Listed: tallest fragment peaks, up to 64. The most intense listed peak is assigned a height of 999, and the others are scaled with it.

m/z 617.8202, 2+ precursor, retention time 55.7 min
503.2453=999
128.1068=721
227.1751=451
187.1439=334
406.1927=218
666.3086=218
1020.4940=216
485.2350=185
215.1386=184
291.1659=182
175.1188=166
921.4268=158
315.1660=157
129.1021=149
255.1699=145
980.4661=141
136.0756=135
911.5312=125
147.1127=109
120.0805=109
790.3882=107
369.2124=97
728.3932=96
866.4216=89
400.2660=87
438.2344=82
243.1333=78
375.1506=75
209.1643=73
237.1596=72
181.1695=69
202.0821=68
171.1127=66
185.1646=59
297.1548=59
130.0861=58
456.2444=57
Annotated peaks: {"128.1068": "a1", "129.1021": "y1-H2O", "130.0861": "y1-NH3", "136.0756": "Y immonium", "147.1127": "y1", "202.0821": "int. NS", "227.1751": "a2", "237.1596": "b2-H2O", "255.1699": "b2", "291.1659": "y3", "297.1548": "int. NSL-H2O", "315.1660": "int. NSL", "369.2124": "b3", "406.1927": "y4", "438.2344": "b4-H2O", "456.2444": "b4", "485.2350": "y5-H2O", "503.2453": "y5", "666.3086": "y6", "866.4216": "y8", "980.4661": "y9"}
What it could be: {"[+42.0106]-LVNSLYPDGSK": "secure"}
Modifications: acetylation on the N-terminus
Share of listed intensity explained: 69%
Backbone bonds with an ion: 8 of 10
Species: Homo sapiens
Observed mass: 1233.626 Da
Order not fixed by the main ion series: L1-V2, G9-S10

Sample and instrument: Sample origin: Homo sapiens. Experimental condition: clinical group: histologically normal; time: adult; material: rectum; extract: SDS-PAGE gel protein fractionation; method: gel fractionation, LTQ Orbitrap Elite; fraction: 21. The protein sample was treated with trypsin for digestion. Fragmentation | HCD.